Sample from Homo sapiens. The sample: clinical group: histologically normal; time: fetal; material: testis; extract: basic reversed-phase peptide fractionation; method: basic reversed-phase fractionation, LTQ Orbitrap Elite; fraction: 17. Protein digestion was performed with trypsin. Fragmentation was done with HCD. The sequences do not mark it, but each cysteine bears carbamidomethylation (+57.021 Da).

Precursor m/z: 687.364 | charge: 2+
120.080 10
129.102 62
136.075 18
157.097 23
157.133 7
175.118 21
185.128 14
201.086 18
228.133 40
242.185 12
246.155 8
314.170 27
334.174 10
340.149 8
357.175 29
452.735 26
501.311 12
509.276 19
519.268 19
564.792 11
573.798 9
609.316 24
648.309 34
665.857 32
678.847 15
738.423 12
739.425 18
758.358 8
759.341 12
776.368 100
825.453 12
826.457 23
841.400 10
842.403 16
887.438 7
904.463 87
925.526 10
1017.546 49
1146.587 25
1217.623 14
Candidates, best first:
* (carb)-LAELKQECLAR, probability 0.99
Modified residues: carbamylation on the N-terminus; Chemical formula: C57H100N18O19S; Calculated monoisotopic mass: 1372.7133 Da; Share of listed intensity explained: 79%; Residues the ladder does not order: C8-L9
Explained peaks: 129.102 (a1), 157.097 (b1), 157.133 (internal LA-CO), 175.118 (y1), 185.128 (internal LA), 201.086 (internal AE), 228.133 (b2), 242.185 (internal LK), 246.155 (y2), 314.170 (internal AEL), 357.175 (b3), 452.735 (y7++), 509.276 (y8++), 519.268 (y4), 564.792 (b9++), 573.798 (y9++), 609.316 (y10++), 648.309 (y5), 678.847 (p-NH3++), 758.358 (y6-H2O), 759.341 (y6-NH3), 776.368 (y6), 887.438 (y7-NH3), 904.463 (y7), 1017.546 (y8), 1146.587 (y9), 1217.623 (y10)